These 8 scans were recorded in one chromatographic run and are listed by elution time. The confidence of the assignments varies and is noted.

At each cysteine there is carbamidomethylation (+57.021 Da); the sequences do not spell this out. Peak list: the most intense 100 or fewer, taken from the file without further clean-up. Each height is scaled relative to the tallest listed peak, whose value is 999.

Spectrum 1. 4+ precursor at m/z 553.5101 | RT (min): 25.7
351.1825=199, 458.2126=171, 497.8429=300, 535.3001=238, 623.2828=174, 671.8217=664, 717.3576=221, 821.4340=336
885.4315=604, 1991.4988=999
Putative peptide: AAHAALSSCPVTCPLSHM(ox)ER
Confidence in the match: 0.90
PTMs: oxidation on M18
Matched intensity: 61%
Order not fixed by the main ion series: A1-A4, A5-L6, S7-C9, V11-C13, P14-R20
Annotated peaks:
- 885.43: y7
- 623.28: y10^2
- 671.82: y11^2
- 351.18: b4
- 535.30: b6
- 821.43: y7-64
- 458.21: int. CPVT

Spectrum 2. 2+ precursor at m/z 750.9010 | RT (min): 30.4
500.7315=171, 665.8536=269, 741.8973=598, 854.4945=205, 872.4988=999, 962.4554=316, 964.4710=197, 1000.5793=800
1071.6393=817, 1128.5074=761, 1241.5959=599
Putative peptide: GNEEAKEELQLLK
Confidence in the match: 0.90
PTMs: none
Matched intensity: 72%
Order not fixed by the main ion series: G1-E4, A5-K6, E7-L9, L12-K13
Annotated peaks:
- 872.50: y7
- 1071.64: y9
- 500.73: b9^2
- 1128.51: b10
- 1241.60: b11
- 854.49: y7-18
- 741.90: precursor-18^2

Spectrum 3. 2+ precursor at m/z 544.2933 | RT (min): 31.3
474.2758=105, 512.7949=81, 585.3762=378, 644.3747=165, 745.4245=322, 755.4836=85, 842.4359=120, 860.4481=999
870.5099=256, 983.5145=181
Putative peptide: NIDTGLGLER
Confidence in the match: 0.90
PTMs: none
Matched intensity: 64%
Order not fixed by the main ion series: N1-I2, G5-L6, G7-R10
Annotated peaks:
- 474.28: y4
- 644.37: y6
- 745.42: y7
- 860.45: y8
- 842.44: y8-18

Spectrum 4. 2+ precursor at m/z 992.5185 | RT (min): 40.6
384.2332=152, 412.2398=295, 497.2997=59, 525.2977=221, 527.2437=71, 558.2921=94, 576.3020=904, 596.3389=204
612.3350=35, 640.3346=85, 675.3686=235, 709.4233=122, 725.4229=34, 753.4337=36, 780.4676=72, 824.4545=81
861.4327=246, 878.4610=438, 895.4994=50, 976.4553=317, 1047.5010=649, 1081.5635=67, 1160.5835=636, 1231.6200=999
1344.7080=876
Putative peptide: DIPSGGIIALADADVPTSGSK
Confidence in the match: 0.99
PTMs: none
Matched intensity: 81%
Order not fixed by the main ion series: D1-I2, P3-G6, A13-D14, P16-K21
Annotated peaks:
- 576.30: y6
- 675.37: y7
- 861.43: y9
- 976.46: y10
- 1047.50: y11
- 1160.58: y12
- 1231.62: y13
- 1344.71: y14
- 878.46: y19^2
- 527.24: b6
- 640.33: b7
- 824.45: b9
- 558.29: y6-18
- 612.34: a7

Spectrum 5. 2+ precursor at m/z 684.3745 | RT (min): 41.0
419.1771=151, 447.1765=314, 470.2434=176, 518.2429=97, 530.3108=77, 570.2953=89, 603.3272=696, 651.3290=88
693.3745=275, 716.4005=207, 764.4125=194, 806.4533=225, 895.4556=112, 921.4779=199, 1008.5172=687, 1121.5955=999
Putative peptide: FVLSDIYQNLR
Confidence in the match: 0.99
PTMs: none
Matched intensity: 54%
Order not fixed by the main ion series: F1-V2, Q8-R11
Annotated peaks:
- 530.31: y4
- 693.37: y5
- 806.45: y6
- 921.48: y7
- 1008.52: y8
- 1121.60: y9

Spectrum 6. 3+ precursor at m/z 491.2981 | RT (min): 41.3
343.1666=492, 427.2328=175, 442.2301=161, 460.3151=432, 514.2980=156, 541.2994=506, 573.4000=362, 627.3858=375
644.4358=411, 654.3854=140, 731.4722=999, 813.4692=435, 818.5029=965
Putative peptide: VVVENISSALSILK
Confidence in the match: 0.90
PTMs: none
Matched intensity: 71%
Order not fixed by the main ion series: V1-N5, S11-K14
Annotated peaks:
- 460.32: y4
- 573.40: y5
- 644.44: y6
- 731.47: y7
- 818.50: y8
- 541.30: b5
- 654.39: b6
- 442.23: int. VVEN

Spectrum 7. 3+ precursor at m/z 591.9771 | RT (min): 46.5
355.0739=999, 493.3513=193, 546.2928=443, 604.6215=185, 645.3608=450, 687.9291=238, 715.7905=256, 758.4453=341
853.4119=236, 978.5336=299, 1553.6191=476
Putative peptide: FASYEVVGYLVEELR
Confidence in the match: 0.90
PTMs: none
Matched intensity: 43%
Order not fixed by the main ion series: F1-V7, E12-R15
Annotated peaks:
- 546.29: y4
- 645.36: y5
- 758.45: y6
- 978.53: y8
- 853.41: b8

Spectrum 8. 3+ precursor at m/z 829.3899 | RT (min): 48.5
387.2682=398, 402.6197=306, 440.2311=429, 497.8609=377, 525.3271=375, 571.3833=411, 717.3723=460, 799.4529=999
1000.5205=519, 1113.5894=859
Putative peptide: DGQEEAAEDWLELSNPWEIVR
Confidence in the match: 0.60
Alternatives: anything else [0.40]
Annotated peaks:
- 387.27: y3
- 799.45: y6
- 1000.52: y8
- 1113.59: y9

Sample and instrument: The sample derives from Arabidopsis thaliana. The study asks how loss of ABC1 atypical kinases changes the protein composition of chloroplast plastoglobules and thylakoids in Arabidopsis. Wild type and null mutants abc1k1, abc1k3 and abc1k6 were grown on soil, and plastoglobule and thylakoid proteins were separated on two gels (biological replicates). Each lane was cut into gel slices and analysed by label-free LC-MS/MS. Sample conditions: strain: Col-0; time: 2.5 weeks growth; medium: soil, 16 hour photoperiod. Proteins were subjected to digestion with trypsin. Analysis was carried out on Q Exactive.